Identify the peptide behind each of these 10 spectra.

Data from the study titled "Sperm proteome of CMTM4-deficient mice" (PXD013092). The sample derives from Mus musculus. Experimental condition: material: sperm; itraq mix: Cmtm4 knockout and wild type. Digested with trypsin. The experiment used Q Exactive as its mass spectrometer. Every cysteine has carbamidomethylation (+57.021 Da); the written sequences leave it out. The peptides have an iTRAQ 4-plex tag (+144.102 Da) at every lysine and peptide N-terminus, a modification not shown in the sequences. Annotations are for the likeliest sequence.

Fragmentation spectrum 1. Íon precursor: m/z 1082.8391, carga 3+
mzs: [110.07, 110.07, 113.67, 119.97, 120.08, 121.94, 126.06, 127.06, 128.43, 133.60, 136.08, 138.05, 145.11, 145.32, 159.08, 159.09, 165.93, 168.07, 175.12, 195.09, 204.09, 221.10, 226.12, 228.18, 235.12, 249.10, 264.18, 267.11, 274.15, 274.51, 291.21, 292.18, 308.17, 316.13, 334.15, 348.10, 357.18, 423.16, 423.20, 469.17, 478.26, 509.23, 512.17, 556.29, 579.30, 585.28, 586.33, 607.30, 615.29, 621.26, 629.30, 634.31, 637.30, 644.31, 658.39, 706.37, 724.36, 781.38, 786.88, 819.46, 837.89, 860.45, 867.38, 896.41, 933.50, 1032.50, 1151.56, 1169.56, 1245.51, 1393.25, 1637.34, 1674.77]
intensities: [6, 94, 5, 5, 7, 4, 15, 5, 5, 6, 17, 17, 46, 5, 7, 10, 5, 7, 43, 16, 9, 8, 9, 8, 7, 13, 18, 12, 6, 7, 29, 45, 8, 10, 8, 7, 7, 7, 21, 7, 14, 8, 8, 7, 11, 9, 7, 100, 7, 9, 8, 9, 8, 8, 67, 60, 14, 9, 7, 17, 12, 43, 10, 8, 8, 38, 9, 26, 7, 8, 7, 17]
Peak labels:
- y1, 175.12
- y5, 658.39
- y7, 860.45
- y9, 1032.50
- y10, 1169.56
- y10^2+, 585.28
- y15, 1674.77
- y15^2+, 837.89
- b1, 292.18
- b2, 478.26
- b3, 607.30
- b4, 706.37
- b5, 819.46
- b9^2+, 644.31
- b12^2+, 786.88
- y10-18, 1151.56
- a1, 264.18
- a3, 579.30
- TG internal, 159.08
- HG internal, 195.09
- EH-18 internal, 249.10
- EH internal, 267.11
- HGI internal, 308.17
- WE internal, 316.13
- DLQ internal, 357.18
- HGID internal, 423.20
- SDEH internal, 469.17
- H immonium, 110.07
- F immonium, 120.08
- Y immonium, 136.08
- W immonium, 159.09
- cleaved tag, 145.11
Match: FWEVISDEHGIDPTGSYHGDSDLQLER
Conf.: 0.90
Lower-ranked matches: nothing close
Modified residues: only the fixed ones
Formula: C140[13C]3H208N37[15N]O49
Neutral mass: 3245.495 Da

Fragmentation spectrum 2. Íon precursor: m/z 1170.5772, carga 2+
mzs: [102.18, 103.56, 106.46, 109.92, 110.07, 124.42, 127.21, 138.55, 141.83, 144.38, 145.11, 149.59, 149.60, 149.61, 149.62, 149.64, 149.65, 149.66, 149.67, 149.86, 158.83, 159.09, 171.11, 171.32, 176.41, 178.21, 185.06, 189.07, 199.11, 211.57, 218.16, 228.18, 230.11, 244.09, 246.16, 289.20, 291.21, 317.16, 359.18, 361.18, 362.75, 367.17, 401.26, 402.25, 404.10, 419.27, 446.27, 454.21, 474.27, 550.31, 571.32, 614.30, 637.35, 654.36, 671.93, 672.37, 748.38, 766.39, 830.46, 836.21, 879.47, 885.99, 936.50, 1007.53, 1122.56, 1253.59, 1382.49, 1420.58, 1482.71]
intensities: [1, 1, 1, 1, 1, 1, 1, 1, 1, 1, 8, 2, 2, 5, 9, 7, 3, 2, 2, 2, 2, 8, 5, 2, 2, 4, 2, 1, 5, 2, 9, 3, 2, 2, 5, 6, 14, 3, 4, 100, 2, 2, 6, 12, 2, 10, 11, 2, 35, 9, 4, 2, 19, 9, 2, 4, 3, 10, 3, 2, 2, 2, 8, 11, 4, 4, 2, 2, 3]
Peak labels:
- y1, 291.21
- y2, 419.27
- y3, 550.31
- y4, 637.35
- y5, 766.39
- y6, 879.47
- y7, 936.50
- y8, 1007.53
- y9, 1122.56
- y10, 1253.59
- y13, 1482.71
- b1, 246.16
- b2, 361.18
- b3, 474.27
- b4, 571.32
- b5, 672.37
- y2-18, 401.26
- y2-17, 402.25
- y5-18, 748.38
- b5-18, 654.36
- a1, 218.16
- a3, 446.27
- GL internal, 171.11
- PT internal, 199.11
- SAA internal, 230.11
- DAG internal, 244.09
- PTWSAA internal, 614.30
- W immonium, 159.09
- cleaved tag, 145.11
Match: TDLPTWSAAMDAGLESMQK
Conf.: 0.99
Lower-ranked matches: nothing close
Modified residues: only the fixed ones
Formula: C95[13C]6H162N24[15N]2O33S2
Taxon: Mus musculus
Neutral mass: 2339.140 Da

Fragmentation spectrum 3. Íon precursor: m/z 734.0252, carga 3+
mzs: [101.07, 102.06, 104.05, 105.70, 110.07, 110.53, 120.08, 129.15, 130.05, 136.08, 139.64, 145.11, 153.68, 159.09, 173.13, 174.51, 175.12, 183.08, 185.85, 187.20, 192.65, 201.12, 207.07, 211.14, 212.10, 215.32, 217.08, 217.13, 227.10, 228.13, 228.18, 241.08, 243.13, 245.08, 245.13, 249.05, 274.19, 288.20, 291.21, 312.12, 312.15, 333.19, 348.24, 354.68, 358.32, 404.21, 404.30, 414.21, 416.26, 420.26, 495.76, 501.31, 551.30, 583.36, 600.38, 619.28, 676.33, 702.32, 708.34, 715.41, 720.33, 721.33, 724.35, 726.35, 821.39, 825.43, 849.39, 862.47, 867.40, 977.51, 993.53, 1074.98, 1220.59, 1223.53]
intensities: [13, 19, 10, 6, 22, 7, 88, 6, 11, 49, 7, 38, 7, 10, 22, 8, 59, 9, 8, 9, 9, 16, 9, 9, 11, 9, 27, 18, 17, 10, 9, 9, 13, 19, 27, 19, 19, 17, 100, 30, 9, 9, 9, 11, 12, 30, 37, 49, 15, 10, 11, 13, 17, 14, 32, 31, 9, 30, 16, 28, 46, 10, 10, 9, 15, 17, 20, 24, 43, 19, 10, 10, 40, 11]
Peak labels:
- y1, 175.12
- y2, 288.20
- y5, 600.38
- y6, 715.41
- y7, 862.47
- y8, 977.51
- y11, 1220.59
- b2, 333.19
- b5, 619.28
- b6, 720.33
- b7, 867.40
- y5-17, 583.36
- b6-18, 702.32
- b7-18, 849.39
- LGG internal, 228.13
- Q immonium, 101.07
- E immonium, 102.06
- F immonium, 120.08
- cleaved tag, 145.11
Match: STNGDTFLGGEDFDQALLR
Conf.: 0.99
Lower-ranked matches: nothing close
Modified residues: only the fixed ones
Formula: C92[13C]3H146N25[15N]O34
Taxon: Mus musculus
Neutral mass: 2199.054 Da

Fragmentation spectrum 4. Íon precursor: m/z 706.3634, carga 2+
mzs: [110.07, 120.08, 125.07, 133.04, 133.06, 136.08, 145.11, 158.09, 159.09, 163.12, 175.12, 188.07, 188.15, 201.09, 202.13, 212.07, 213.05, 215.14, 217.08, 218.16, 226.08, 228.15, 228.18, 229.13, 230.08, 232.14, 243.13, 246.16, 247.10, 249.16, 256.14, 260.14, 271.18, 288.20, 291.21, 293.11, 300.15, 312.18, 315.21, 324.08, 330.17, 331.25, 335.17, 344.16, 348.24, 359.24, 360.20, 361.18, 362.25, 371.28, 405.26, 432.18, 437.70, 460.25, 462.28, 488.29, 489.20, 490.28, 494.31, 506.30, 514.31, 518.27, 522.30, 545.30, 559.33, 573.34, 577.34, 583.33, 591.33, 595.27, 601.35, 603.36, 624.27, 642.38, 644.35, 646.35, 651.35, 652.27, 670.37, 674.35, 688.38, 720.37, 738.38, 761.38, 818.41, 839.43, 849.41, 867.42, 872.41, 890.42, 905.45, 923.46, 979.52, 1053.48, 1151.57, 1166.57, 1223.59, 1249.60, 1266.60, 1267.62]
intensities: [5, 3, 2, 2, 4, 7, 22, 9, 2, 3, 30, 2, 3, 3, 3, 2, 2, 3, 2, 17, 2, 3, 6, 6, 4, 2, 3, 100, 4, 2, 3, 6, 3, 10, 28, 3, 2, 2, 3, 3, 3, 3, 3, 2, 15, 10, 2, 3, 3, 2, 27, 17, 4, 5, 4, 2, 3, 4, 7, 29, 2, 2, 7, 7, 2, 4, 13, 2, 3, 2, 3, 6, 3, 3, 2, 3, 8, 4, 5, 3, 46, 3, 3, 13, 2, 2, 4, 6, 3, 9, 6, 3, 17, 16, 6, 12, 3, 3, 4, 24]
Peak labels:
- y1, 175.12
- y3, 361.18
- y5, 545.30
- y7, 761.38
- y8, 890.42
- y9, 1053.48
- b1, 246.16
- b2, 359.24
- b3, 522.30
- b4, 651.35
- b5, 738.38
- b6, 867.42
- b9, 1166.57
- y1-17, 158.09
- y2-18, 228.15
- y2-17, 229.13
- y3-17, 344.16
- y8-18, 872.41
- b5-18, 720.37
- b6-18, 849.41
- a1, 218.16
- a2, 331.25
- a3, 494.31
- a6, 839.43
- LAD internal, 300.15
- SEL internal, 330.17
- Y immonium, 136.08
- cleaved tag, 145.11
Match: TLYESELADAR
Conf.: 0.99
Lower-ranked matches: nothing close
Modified residues: only the fixed ones
Formula: C58[13C]3H98N15[15N]O22
Taxon: Mus musculus
Neutral mass: 1410.712 Da

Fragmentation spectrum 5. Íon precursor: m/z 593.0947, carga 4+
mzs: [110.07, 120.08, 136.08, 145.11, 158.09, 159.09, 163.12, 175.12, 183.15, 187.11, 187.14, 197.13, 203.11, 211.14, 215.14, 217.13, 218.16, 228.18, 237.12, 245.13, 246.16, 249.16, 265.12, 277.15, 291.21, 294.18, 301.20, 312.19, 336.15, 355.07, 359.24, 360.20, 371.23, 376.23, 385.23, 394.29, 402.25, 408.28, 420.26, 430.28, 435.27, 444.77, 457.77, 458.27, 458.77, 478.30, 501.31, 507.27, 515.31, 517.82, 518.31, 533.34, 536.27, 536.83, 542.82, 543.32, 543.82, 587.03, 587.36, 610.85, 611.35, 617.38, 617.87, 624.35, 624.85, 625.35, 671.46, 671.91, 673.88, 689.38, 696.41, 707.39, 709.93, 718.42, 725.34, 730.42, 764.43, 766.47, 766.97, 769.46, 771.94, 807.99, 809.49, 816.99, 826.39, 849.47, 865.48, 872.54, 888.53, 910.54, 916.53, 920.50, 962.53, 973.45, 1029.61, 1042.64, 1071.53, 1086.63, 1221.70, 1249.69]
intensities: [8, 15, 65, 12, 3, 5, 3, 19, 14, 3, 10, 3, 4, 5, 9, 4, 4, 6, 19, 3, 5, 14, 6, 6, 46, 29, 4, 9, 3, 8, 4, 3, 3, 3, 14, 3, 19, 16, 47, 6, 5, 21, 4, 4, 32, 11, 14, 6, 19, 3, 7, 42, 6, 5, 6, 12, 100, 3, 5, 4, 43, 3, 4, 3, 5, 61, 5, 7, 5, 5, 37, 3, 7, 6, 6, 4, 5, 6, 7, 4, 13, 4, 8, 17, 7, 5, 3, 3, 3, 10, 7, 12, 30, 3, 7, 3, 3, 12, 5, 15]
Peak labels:
- y1, 291.21
- y2, 420.26
- y3, 533.34
- y4, 696.41
- y5, 809.49
- y6, 910.54
- b4, 769.46
- b4^2+, 385.23
- b5, 916.53
- b5^2+, 458.77
- b6, 1029.61
- b6^2+, 515.31
- b7, 1086.63
- b7^2+, 543.82
- b8, 1249.69
- b8^2+, 625.35
- b9^2+, 673.88
- b10^2+, 730.42
- y2-18, 402.25
- y11-18^2+, 718.42
- b4-18^2+, 376.23
- b11-18^2+, 771.94
- a5, 888.53
- a8, 1221.70
- PI-28 internal, 183.15
- IT-28 internal, 187.14
- IT-18 internal, 197.13
- PI internal, 211.14
- IT internal, 215.14
- LY-28 internal, 249.16
- LY internal, 277.15
- PIT-18 internal, 294.18
- PIT internal, 312.19
- H immonium, 110.07
- F immonium, 120.08
- Y immonium, 136.08
- cleaved tag, 145.11
Match: KHSQFIGYPITLYLEK
Conf.: 0.99
Lower-ranked matches: nothing close
Modified residues: only the fixed ones
Formula: C105[13C]9H177N24[15N]3O27
Taxon: Mus musculus
Neutral mass: 2368.350 Da

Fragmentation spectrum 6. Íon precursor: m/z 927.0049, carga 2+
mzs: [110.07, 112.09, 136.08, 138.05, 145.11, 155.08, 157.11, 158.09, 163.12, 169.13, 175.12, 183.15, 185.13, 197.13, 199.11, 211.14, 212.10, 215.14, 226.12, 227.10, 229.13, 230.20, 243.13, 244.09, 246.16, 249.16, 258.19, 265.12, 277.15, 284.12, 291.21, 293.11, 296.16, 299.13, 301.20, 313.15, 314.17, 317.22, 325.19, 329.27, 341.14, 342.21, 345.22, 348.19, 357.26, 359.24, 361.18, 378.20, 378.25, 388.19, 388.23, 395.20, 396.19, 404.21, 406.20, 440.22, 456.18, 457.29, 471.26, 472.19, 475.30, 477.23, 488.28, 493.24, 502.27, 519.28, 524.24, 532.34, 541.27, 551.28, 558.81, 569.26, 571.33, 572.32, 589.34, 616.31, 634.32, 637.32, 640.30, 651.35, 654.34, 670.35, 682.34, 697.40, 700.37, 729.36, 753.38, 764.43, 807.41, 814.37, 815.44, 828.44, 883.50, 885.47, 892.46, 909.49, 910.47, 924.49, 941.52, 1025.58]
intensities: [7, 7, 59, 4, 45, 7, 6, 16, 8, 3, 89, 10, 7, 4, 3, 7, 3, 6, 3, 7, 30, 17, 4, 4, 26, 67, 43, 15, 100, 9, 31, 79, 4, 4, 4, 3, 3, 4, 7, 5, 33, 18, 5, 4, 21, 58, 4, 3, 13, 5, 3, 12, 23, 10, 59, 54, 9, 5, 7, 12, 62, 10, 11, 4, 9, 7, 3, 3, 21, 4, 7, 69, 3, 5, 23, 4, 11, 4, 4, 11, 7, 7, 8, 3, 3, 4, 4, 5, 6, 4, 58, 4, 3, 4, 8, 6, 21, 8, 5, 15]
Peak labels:
- y1, 291.21
- y2, 378.25
- y3, 475.30
- y4, 589.34
- y6, 815.44
- y8, 1025.58
- b1, 258.19
- b2, 357.26
- b6, 697.40
- b7, 828.44
- y3-18, 457.29
- y4-18, 571.33
- y4-17, 572.32
- y5-18, 700.37
- a1, 230.20
- a2, 329.27
- cleaved tag, 145.11
Match: IVPGEGMPLPENPSK
Conf.: 0.99
Lower-ranked matches: nothing close
Modified residues: only the fixed ones
Formula: C77[13C]6H137N19[15N]2O24S
Taxon: Mus musculus
Neutral mass: 1851.995 Da

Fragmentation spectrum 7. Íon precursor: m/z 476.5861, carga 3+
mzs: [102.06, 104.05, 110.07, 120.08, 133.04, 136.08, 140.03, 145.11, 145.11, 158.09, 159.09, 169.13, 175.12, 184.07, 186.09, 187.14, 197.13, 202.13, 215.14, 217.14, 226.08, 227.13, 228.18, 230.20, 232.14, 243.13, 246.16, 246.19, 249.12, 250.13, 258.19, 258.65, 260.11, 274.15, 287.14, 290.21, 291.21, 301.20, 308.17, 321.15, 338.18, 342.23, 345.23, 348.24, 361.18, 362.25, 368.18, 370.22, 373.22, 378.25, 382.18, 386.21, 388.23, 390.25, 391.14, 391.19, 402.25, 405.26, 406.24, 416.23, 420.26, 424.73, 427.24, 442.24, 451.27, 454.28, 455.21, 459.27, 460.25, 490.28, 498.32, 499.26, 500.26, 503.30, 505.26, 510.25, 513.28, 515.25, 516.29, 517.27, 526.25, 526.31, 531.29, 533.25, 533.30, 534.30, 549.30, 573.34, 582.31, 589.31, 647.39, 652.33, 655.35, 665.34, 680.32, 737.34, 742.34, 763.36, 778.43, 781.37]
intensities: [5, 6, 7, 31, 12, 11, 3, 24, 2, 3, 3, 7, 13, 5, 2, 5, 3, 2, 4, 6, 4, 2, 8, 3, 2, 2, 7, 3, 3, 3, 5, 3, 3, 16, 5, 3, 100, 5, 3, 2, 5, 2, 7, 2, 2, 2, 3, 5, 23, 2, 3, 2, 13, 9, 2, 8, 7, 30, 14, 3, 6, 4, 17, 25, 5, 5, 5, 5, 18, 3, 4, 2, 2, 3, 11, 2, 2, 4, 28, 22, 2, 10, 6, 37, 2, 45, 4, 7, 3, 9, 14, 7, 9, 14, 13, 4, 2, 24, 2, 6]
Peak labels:
- y1, 291.21
- y2, 405.26
- y3, 534.30
- y4, 647.39
- b1, 274.15
- b2, 373.22
- b3, 533.25
- b4, 680.32
- b5, 781.37
- y2-17, 388.23
- y3-18, 516.29
- y3-17, 517.27
- y3-18^2+, 258.65
- b5-18, 763.36
- a1, 246.16
- a2, 345.23
- a3, 505.26
- a4, 652.33
- TI-28 internal, 187.14
- TI-18 internal, 197.13
- TI internal, 215.14
- IE internal, 243.13
- FT internal, 249.12
- VC internal, 260.11
- E immonium, 102.06
- F immonium, 120.08
- C(cam) immonium, 133.04
- cleaved tag, 145.11
Match: EVCFTIENK
Conf.: 0.99
Lower-ranked matches: nothing close
Modified residues: only the fixed ones
Formula: C57[13C]6H102N14[15N]2O19S
Taxon: Mus musculus
Neutral mass: 1426.736 Da

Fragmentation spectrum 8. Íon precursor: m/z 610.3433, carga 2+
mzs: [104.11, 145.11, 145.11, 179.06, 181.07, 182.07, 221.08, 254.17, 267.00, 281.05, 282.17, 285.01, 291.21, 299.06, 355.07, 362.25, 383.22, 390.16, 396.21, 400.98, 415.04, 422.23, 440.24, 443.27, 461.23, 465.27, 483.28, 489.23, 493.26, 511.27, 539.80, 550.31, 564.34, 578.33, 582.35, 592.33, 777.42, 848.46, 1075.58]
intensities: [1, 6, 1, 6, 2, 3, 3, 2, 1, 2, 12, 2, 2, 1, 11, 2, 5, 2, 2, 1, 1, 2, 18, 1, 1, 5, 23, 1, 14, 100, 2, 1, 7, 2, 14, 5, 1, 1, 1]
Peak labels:
- y1, 291.21
- y2, 362.25
- y4, 578.33
- y6, 777.42
- y7, 848.46
- b3, 443.27
- cleaved tag, 145.11
Match: VQAAQSEAK
Conf.: 0.90
Lower-ranked matches: nothing close
Modified residues: only the fixed ones
Formula: C46[13C]6H90N14[15N]2O17
Taxon: Mus musculus
Neutral mass: 1218.672 Da

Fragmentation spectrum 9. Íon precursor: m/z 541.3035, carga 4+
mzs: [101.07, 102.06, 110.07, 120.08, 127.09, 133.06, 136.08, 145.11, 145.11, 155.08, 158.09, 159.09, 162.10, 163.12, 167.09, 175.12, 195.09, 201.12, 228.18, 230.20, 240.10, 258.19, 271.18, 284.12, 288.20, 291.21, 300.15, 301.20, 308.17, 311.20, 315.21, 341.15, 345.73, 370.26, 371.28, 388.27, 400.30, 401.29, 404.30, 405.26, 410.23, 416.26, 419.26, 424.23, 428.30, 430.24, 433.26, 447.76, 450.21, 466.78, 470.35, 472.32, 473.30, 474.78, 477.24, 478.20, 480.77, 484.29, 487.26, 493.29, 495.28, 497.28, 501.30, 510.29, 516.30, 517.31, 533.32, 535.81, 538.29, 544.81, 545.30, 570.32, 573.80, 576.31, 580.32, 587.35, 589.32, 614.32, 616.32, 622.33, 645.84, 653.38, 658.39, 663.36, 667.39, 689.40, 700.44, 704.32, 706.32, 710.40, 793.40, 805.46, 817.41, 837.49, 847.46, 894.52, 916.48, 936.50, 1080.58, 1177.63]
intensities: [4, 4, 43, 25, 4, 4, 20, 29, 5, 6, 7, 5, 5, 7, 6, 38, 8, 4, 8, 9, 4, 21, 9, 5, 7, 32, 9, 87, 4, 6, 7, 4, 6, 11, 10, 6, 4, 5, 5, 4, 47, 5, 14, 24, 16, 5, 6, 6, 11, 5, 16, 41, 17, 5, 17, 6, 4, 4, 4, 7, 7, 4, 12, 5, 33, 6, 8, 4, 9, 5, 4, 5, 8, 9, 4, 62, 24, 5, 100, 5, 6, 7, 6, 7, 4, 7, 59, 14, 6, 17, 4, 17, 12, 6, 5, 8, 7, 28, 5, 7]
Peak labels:
- y1, 175.12
- y2, 288.20
- y3, 401.29
- y4, 472.32
- y5, 587.35
- y6, 700.44
- y7, 837.49
- y8, 894.52
- y8^2+, 447.76
- y10, 1080.58
- y11, 1177.63
- y11^2+, 589.32
- y13^3+, 516.30
- b1, 258.19
- b2, 315.21
- b3, 501.30
- b4, 616.32
- b6^2+, 493.29
- b8^2+, 570.32
- b10^2+, 663.36
- y1-17, 158.09
- y2-17, 271.18
- y11-18^2+, 580.32
- b6-18^2+, 484.29
- a1, 230.20
- a3, 473.30
- PG-28 internal, 127.09
- PG internal, 155.08
- GH-28 internal, 167.09
- GH internal, 195.09
- PGE internal, 284.12
- LDA internal, 300.15
- GHL internal, 308.17
- PGEG internal, 341.15
- PK internal, 370.26
- PGEGH internal, 478.20
- PKPGE internal, 653.38
- PKPGEG internal, 710.40
- E immonium, 102.06
- H immonium, 110.07
- W immonium, 159.09
- cleaved tag, 145.11
Match: LGWDPKPGEGHLDALLR
Conf.: 0.99
Lower-ranked matches: nothing close
Modified residues: only the fixed ones
Formula: C93[13C]6H156N26[15N]2O26
Taxon: Mus musculus
Neutral mass: 2161.185 Da

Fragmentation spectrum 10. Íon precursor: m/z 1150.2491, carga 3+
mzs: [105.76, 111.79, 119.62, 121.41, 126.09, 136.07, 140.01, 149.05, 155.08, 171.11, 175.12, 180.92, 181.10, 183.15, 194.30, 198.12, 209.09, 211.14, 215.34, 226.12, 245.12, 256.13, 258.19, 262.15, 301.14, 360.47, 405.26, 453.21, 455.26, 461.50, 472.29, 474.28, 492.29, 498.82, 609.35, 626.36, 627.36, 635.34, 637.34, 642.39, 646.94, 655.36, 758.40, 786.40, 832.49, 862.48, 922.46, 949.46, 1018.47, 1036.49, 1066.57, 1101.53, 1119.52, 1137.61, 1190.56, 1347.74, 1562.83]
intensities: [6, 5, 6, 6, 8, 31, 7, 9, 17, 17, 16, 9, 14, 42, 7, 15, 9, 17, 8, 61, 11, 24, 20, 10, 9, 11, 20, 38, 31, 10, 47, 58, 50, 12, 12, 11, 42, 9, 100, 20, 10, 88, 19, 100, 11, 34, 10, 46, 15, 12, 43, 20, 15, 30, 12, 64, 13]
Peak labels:
- y1, 175.12
- y2, 262.15
- y4, 472.29
- y6, 642.39
- y8, 862.48
- y10, 1066.57
- y11, 1137.61
- y13, 1347.74
- y16, 1562.83
- b1, 258.19
- b2, 405.26
- b3, 492.29
- b4, 655.36
- b5, 786.40
- b6, 949.46
- b7, 1036.49
- y2-17, 245.12
- y4-17, 455.26
- b3-18, 474.28
- b4-18, 637.34
- b7-18, 1018.47
- b8-18, 1119.52
- b9-18, 1190.56
- a4, 627.36
- a5, 758.40
- PG internal, 155.08
- GL internal, 171.11
- PL-28 internal, 183.15
- PQ-28 internal, 198.12
- PL internal, 211.14
- PQ internal, 226.12
- PGT internal, 256.13
- Y immonium, 136.07
Match: LFSYMYSTAPTPQPGTGGTPLAGFGYGLPISR
Conf.: 0.99
Lower-ranked matches: nothing close
Modified residues: only the fixed ones
Formula: C157[13C]3H238N37[15N]O45S
Taxon: Mus musculus
Neutral mass: 3447.725 Da